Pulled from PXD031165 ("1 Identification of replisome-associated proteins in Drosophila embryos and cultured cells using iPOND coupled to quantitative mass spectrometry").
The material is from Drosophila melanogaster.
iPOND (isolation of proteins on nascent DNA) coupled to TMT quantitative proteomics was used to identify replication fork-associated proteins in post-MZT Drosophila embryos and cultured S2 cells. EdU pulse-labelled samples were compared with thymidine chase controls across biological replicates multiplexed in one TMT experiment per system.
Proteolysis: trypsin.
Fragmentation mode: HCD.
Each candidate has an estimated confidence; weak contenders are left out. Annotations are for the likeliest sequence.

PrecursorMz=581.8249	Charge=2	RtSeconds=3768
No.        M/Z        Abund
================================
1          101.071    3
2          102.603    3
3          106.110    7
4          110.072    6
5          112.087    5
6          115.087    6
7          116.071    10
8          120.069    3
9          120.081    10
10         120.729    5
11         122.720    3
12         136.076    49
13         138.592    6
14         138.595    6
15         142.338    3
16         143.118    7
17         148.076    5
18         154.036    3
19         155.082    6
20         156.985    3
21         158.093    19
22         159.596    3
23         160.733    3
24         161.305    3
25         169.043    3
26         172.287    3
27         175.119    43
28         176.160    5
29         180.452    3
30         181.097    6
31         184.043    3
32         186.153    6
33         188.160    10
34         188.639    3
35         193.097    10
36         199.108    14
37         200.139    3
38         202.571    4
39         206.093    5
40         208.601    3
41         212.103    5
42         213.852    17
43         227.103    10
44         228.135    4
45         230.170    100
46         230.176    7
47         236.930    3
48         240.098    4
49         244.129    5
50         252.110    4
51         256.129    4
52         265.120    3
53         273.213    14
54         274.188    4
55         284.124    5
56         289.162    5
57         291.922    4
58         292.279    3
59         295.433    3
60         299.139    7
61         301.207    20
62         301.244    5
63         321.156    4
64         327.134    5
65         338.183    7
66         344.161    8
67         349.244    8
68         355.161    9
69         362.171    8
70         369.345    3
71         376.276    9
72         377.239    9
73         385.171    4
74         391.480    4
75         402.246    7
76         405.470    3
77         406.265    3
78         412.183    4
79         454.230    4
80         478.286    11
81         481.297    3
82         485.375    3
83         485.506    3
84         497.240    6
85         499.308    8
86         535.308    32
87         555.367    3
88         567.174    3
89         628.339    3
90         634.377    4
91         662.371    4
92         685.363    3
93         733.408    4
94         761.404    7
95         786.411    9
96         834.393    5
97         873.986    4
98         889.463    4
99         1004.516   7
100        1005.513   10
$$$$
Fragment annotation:
y1: 175.12
y2: 274.19
y3: 402.25
y5: 628.34
y6: 685.36
y7: 786.41
b1: 377.24
b2: 478.29
b3: 535.31
b5: 761.40
b6: 889.46
y1-NH3: 158.09
a1: 349.24
a5: 733.41
TGP internal: 256.13
GPE internal: 284.12
PEQ internal: 355.16
TGPE internal: 385.17
GPEQ internal: 412.18
PEQV internal: 454.23
immonium Q: 101.07
immonium R-NH3: 112.09
immonium F: 120.08
cleaved tag: 230.17
Peptide: (+229.16)-FTGPEQVR - very strong, 99%
Modifications: a TMT 6/10/11-plex tag on the N-terminus
Monoisotopic mass: 1161.6345 Da
Precursor mass error: +0.6 ppm
Explained intensity: 40%
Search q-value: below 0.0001
Protein: C-terminal-binding protein (CtBP, O46036)
Position in protein: 156-163
Neutral mass: 1161.635 Da
Order taken from the database: P4-E5